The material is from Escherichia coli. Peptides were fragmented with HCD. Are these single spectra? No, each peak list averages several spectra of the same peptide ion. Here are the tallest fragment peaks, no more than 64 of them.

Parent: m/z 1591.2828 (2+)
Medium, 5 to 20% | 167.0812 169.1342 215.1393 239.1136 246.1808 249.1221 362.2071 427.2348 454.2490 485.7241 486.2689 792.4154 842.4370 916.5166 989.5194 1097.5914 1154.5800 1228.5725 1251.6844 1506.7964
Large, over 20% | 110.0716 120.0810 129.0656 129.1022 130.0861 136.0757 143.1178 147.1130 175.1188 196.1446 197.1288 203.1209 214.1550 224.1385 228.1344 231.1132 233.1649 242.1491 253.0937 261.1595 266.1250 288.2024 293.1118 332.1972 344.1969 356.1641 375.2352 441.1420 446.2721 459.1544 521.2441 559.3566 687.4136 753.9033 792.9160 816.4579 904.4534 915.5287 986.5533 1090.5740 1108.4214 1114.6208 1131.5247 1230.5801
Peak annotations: 175.1188 y1, 288.2024 y2, 375.2352 y3, 446.2721 y4, 559.3566 y5, 687.4136 y6, 816.4579 y7, 915.5287 y8, 986.5533 y9, 1114.6208 y10, 1251.6844 y11, 1506.7964 y14, 753.9033 y14(2+), 904.4534 y17(2+), 242.1491 b2, 1097.5914 y10-NH3, 224.1385 b2-H2O, 356.1641 b3-NH3, 454.2490 b4-H2O, 214.1550 a2, 203.1209 internal MV-CO, 228.1344 internal GLG, 231.1132 internal MV, 239.1136 internal TH, 266.1250 internal HQ, 344.1969 internal IMV, 110.0716 immonium H, 136.0757 immonium Y, 916.5166 y8 13C
Assignment: QIMVYTH[+15.9949]DSIGLGEDGPTHQAVEQLASLR - 70% or QIM[+15.9949]VYTHDSIGLGEDGPTHQAVEQLASLR - 30%
Protein's organism: Escherichia coli